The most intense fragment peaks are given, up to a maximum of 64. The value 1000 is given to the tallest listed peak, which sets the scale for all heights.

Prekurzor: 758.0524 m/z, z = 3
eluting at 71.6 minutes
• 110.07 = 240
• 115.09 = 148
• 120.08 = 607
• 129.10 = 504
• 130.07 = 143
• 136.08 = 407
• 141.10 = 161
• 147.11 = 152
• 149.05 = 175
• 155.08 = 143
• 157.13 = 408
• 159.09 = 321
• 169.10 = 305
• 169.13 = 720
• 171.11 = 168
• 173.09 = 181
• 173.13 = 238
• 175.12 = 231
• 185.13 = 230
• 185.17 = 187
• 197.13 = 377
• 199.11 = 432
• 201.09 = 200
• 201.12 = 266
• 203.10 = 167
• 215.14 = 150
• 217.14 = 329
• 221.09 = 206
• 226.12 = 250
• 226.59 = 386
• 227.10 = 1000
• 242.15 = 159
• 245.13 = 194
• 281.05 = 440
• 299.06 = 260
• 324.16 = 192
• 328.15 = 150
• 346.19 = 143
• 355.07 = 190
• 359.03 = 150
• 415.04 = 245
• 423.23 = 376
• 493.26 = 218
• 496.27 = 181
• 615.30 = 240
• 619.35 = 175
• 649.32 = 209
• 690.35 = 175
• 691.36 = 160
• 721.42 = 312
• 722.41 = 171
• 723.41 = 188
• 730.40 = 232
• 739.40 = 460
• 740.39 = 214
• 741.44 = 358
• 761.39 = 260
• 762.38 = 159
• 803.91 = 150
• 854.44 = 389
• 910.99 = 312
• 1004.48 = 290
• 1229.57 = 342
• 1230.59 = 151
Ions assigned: y1 175.12; y6 690.35; y7 761.39; y9 1004.48; y11 1229.57; y11++ 615.30; b2 245.13; a2 217.14; W immonium 159.09
Shortlist:
1. IMAVEVLWTPQNEADALSER [strong, 90%]
Formula: C99H158N26O33S; Error: +6.5 ppm; Intensity explained: 14%; Measured neutral mass: 2271.135 Da

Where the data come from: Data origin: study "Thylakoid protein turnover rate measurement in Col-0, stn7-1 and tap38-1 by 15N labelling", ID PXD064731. Biological source: Arabidopsis thaliana. Recorded for this sample: strain: Col-0; genotype: wild type; treatment: 15N metabolic labelling. Proteins were cut into peptides with trypsin. Mass spectrometer: Orbitrap Exploris 240. Fragmentation method: HCD.